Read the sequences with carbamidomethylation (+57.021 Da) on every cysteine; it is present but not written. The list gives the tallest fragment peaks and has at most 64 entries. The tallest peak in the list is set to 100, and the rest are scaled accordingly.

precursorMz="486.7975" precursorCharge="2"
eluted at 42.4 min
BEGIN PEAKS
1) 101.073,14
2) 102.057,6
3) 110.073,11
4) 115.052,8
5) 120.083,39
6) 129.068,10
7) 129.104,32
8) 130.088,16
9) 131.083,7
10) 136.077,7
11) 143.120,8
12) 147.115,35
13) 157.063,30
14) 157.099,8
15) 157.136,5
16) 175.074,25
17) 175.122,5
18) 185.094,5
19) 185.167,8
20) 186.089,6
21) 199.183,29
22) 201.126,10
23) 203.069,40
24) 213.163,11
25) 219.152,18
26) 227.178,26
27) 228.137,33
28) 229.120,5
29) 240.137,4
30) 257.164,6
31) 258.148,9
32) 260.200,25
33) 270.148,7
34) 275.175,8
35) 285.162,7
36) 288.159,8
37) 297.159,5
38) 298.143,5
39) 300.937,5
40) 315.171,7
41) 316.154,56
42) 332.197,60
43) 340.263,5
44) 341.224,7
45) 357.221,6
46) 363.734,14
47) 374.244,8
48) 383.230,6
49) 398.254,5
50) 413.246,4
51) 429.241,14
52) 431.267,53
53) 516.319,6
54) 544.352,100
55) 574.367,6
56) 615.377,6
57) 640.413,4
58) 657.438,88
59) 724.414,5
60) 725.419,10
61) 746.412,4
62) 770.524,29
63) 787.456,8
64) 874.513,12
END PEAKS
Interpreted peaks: imm Q (101.073); y1-H2O (129.104); y1-NH3 (130.088); y1 (147.115); int(VG) (157.099); a2 (175.074); int(LV-CO) (185.167); int(GQ) (186.089); int(II-CO) (199.183); int(DI-CO) (201.126); b2 (203.069); int(LV) (213.163); int(II) (227.178); int(DI) (229.120); y2-H2O (257.164); y2-NH3 (258.148); y2 (275.175); a3 (288.159); b3-H2O (298.143); y3-NH3 (315.171); b3 (316.154); y3 (332.197); int(IIL) (340.263); b4 (429.241); y4 (431.267); y5 (544.352); y6-NH3 (640.413); y6 (657.438); y7 (770.524)
ID: SDIILVGQK - 99%
Molecular formula: C43H77N11O14; Monoisotopic mass: 971.5651 Da; Matched intensity: 67%; Cleavages seen: 7 of 8; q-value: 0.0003; Species: Carnobacterium maltaromaticum; Precursor neutral mass: 971.580 Da; Order not fixed by the main ion series: S1-D2

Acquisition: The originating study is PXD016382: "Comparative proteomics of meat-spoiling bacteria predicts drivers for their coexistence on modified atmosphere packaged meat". Experimental condition: material: bacterial cells; medium: meat simulation medium; time: exponential growth phase. Proteolysis was carried out with trypsin. Mass spectrometer Q Exactive HF-X, fragmentation HCD.